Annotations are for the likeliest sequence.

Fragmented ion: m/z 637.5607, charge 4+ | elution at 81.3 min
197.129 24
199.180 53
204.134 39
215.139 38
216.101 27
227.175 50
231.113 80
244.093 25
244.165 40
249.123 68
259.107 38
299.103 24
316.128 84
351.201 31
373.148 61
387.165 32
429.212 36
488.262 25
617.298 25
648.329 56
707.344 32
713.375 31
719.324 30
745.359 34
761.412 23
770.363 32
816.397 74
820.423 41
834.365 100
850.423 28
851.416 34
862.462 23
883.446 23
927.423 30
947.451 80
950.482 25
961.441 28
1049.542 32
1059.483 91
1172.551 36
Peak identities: 204.13 [y2 +GK], 351.20 [y3 +F], 488.26 [y4 +H], 617.30 [y5 +E], 745.36 [y6 +Q], 249.12 [y6 3+], 816.40 [y7 +A], 1059.48 [y9 +N(+0.98)Q], 1172.55 [y10 +L], 834.37 [b8], 947.45 [b9 +I], 927.42 [y8-NH3], 770.36 [b8-CH4SO], 883.45 [b9-CH4SO], 429.21 [int. IWE]
What it could be:
#1 SM(+15.99)GGKEDLIWELLN(+0.98)QAQEHFGK - 0.75
#2 SM(+15.99)GGKEDLIWELLNQ(+0.98)AQEHFGK - 0.15
The fragments leave the site open.
Organism: Homo sapiens

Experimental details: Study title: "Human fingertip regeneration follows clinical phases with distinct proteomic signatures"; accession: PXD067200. The sample was taken from Homo sapiens. Conditions of this sample: material: wound fluid; clinical group: fingertip amputation wound; treatment: silicone finger cap. The enzyme used for digestion was trypsin. The measurements were made on Q Exactive HF.